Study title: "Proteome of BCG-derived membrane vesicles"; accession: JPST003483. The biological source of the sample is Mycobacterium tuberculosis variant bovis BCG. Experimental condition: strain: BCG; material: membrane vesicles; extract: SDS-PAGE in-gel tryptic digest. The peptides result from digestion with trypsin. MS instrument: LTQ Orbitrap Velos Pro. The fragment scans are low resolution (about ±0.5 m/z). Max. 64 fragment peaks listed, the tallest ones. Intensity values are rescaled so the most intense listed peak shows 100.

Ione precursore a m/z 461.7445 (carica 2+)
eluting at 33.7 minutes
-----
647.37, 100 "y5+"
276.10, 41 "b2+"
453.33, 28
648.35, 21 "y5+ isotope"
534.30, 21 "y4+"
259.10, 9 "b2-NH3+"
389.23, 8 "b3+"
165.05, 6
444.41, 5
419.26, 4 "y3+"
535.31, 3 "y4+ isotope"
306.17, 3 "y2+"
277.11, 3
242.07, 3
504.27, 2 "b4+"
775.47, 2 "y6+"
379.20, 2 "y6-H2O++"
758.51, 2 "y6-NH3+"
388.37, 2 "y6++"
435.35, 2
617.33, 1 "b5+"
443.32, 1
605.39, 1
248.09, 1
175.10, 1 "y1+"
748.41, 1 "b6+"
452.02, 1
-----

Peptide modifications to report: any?
Negative.

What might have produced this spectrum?
- FQLDIMR (0.99)